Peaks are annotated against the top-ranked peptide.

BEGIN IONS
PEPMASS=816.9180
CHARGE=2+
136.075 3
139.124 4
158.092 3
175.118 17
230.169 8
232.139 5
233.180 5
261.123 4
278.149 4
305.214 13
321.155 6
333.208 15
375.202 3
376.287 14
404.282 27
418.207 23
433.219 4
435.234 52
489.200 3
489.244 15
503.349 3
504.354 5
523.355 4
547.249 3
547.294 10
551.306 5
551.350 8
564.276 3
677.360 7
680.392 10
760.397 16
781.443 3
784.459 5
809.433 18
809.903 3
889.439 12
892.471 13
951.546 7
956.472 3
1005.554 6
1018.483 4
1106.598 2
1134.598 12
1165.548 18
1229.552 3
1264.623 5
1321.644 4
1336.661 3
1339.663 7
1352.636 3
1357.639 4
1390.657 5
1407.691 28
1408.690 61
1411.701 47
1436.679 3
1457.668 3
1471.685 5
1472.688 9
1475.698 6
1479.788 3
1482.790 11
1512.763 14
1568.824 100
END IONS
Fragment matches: [(175.12, "y1 +R"), (435.23, "y3 +PY"), (564.28, "y4 +E"), (677.36, "y5 +I"), (1229.55, "y9"), (404.28, "b1 +[TMTpro]-V"), (551.35, "b2 +F"), (680.39, "b3 +E"), (809.43, "b4 +E"), (956.47, "b5 +M[Oxidation]"), (158.09, "y1-NH3"), (321.16, "y2-NH3"), (418.21, "y3-NH3"), (547.25, "y4-NH3"), (760.40, "y6-CH4SO"), (889.44, "y7-CH4SO"), (1018.48, "y8-CH4SO"), (1165.55, "y9-CH4SO"), (892.47, "b5-CH4SO"), (1005.55, "b6-CH4SO"), (1134.60, "b7-CH4SO"), (376.29, "a1"), (523.36, "a2"), (781.44, "a4"), (136.08, "imm Y"), (305.21, "intact tag")]
First choice: [TMTpro]-VFEEM[Oxidation]IEPYR
Estimated probability: 99%
Mods: a TMTpro tag on the N-terminus and oxidation on M5
Molecular formula: C68[13C]7H114N14[15N]2O22S
Matched intensity: 41%
Bonds covered: 8 of 9
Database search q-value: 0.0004
Measured neutral mass: 1631.821 Da
Stretches of unproven order: P8-Y9

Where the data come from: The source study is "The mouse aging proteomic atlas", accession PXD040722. Species of origin: Mus musculus. Sample conditions: strain: C57BL/6J; genotype: wild type; mixed in run: ages 6, 15, 24 and 30 months. Digestion enzyme: trypsin. Mass spectrometer: Orbitrap Fusion Lumos.